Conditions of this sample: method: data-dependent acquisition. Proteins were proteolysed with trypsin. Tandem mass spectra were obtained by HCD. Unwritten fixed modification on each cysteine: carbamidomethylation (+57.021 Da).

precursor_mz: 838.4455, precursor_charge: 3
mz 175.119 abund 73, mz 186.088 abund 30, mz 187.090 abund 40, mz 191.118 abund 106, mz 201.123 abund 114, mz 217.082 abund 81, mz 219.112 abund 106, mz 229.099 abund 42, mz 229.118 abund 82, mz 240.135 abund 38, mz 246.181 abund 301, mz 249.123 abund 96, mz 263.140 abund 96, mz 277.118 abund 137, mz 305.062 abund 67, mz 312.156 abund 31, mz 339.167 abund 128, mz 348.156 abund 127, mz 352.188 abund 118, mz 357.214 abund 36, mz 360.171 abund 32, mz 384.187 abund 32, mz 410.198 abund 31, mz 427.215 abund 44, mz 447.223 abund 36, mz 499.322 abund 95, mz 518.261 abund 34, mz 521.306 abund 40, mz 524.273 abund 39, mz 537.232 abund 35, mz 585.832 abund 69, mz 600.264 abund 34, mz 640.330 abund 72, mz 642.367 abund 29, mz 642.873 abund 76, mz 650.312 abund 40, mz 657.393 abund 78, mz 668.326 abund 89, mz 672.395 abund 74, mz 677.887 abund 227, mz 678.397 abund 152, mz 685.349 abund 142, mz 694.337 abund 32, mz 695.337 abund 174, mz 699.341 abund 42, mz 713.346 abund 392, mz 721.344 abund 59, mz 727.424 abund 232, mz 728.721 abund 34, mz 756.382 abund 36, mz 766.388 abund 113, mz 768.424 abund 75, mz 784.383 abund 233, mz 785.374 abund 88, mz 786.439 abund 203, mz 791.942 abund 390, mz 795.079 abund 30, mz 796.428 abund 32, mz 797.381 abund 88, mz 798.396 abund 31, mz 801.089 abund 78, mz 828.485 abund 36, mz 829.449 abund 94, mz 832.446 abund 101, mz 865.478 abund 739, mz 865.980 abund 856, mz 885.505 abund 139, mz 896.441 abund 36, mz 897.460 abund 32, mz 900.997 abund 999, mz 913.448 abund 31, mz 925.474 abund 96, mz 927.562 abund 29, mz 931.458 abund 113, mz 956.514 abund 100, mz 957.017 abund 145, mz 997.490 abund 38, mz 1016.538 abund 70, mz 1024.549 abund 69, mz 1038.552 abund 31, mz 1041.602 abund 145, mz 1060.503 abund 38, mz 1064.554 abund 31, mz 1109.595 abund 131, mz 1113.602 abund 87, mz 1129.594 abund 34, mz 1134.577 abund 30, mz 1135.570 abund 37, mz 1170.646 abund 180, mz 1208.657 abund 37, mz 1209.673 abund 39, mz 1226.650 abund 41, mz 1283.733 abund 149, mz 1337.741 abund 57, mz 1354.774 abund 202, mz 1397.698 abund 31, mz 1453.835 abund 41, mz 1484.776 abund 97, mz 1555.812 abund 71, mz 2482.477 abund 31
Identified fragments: {"y2 +VK": 246.181, "y6": 672.395, "y7 +R": 828.485, "y8 +V": 927.562, "y9 +N": 1041.602, "y9++": 521.306, "y10 +E": 1170.646, "y10++": 585.832, "y11 +L": 1283.733, "y11++": 642.367, "y12 +A": 1354.774, "y12++": 677.887, "y13 +V": 1453.835, "y13++": 727.424, "y14++ +E": 791.942, "y15++ +F": 865.478, "y16++ +A": 900.997, "y17++ +E(-h2o)": 956.514, "b7": 713.346, "b8 +A": 784.383, "b9 +F": 931.458, "b10 +E": 1060.503, "b21++": 1134.577, "y3-H2O": 357.214, "y12-NH3": 1337.741, "b7-H2O": 695.337, "b8-NH3++": 384.187, "b9-H2O": 913.448, "b15-NH3++": 785.374, "a7": 685.349, "p-H2O+++": 832.446, "AF-CO internal": 191.118, "TV internal": 201.123, "SE internal": 217.082, "AF internal": 219.112, "EV internal": 229.118, "FE-CO internal": 249.123, "FE internal": 277.118, "AFE internal": 348.156, "AFEV internal": 447.223, "y15++ 13C": 865.980, "y17++ 13C": 957.017}
Top candidate: SGKSELE(-h2o)AFEVALENVRPTVEVK 80%
Observed mass: 2512.315 Da